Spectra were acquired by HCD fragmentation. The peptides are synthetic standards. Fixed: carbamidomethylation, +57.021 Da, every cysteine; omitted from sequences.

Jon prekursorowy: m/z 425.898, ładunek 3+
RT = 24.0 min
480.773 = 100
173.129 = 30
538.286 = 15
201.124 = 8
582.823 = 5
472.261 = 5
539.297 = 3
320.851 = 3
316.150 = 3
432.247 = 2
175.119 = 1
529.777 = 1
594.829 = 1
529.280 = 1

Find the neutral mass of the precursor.
In daltons, 1274.672, from (m/z − 1.00728) × 3.

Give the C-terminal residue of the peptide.
Arginine, i.e. R.

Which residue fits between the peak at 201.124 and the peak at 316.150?
It works out to 115.026, which fits aspartate (D) (residue mass 115.027).

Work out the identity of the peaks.
175.12  y1 +R
432.25  y7++
480.77  y8++ +P
320.85  y8+++
538.29  y9++ +D
594.83  y10++ +L
201.12  b2 +SL
316.15  b3 +D
472.26  y8-NH3++
529.28  y9-H2O++
529.78  y9-NH3++
173.13  a2

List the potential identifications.
SLDPGQRALYR (prob. 99%)